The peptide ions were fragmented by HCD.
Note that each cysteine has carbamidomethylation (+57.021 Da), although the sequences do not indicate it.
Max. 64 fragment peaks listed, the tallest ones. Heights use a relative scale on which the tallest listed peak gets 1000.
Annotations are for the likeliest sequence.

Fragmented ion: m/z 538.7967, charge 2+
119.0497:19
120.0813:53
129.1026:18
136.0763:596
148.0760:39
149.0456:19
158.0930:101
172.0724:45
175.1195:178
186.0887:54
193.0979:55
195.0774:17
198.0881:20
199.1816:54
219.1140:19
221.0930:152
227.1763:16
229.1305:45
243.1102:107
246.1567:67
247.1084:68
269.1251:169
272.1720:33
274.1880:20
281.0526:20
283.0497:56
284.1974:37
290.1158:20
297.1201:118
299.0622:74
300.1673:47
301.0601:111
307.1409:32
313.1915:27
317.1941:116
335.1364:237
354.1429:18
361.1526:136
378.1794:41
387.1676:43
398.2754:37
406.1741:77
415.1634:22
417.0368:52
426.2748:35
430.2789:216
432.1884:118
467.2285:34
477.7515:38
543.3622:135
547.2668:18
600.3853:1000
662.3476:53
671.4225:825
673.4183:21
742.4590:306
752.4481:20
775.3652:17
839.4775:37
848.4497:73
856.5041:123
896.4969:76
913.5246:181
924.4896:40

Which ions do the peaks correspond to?
175.1195 → y1 +R
246.1567 → y2 +A
317.1941 → y3 +A
430.2789 → y4 +L
543.3622 → y5 +L
600.3853 → y6 +G
671.4225 → y7 +A
742.4590 → y8 +A
856.5041 → y9 +N
913.5246 → y10 +G
221.0930 → b2 +YG
335.1364 → b3 +N
406.1741 → b4 +A
158.0930 → y1-NH3
229.1305 → y2-NH3
300.1673 → y3-NH3
839.4775 → y9-NH3
896.4969 → y10-NH3
193.0979 → a2
307.1409 → a3
378.1794 → a4
172.0724 → int GN
186.0887 → int NA
199.1816 → int LL-CO
227.1763 → int LL
243.1102 → int GNA
284.1974 → int GLL
136.0763 → immonium Y

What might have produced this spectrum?
YGNAAGLLAAR
Confidence: high
Could also be: none found

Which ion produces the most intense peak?
Ion y6 is the peak at m/z 600.3853: the last 6 residues (GLLAAR), charge 1+.